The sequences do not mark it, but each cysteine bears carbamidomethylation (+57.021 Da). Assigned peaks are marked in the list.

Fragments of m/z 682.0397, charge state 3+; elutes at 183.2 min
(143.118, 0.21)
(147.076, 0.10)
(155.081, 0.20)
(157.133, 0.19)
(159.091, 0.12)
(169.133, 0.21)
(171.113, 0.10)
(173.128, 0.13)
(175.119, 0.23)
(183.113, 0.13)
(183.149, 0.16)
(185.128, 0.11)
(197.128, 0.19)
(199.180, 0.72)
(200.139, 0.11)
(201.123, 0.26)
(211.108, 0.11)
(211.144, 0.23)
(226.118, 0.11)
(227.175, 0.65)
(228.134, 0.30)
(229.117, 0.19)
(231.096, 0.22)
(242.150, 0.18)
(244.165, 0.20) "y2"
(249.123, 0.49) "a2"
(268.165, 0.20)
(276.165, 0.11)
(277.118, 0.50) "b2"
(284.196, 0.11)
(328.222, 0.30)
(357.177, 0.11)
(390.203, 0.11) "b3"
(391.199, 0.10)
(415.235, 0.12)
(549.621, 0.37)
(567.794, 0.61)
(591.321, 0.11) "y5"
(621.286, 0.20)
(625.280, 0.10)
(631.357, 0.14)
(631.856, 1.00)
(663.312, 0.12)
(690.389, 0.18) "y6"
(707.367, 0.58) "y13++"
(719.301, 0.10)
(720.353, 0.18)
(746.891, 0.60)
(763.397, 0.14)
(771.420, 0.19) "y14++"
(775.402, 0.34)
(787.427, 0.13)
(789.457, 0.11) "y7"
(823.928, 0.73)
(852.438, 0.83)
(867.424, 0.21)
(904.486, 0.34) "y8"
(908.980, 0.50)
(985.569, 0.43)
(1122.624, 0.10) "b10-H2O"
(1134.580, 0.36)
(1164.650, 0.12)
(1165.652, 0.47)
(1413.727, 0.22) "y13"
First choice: FELIKPPTDVDVVM(diox)IAPK
P(correct): 0.90
Molecular formula: C94H154N20O28S | Theoretical neutral mass: 2043.0962 Da | Error: +0.5 ppm | Explained intensity: 18% | Backbone bonds with an ion: 9 of 17 | Observed mass: 2043.097 Da | Order taken from the database: F1-E2, P6-V10, M14-A16, P17-K18

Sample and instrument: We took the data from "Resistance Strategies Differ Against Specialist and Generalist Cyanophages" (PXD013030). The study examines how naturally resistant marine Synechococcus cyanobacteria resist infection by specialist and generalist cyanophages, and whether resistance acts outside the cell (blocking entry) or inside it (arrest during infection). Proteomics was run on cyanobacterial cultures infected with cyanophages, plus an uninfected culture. Sample conditions: organism: Synechococcus; treatment: uninfected. Digestion enzyme: trypsin. Acquisition: HCD on Q Exactive.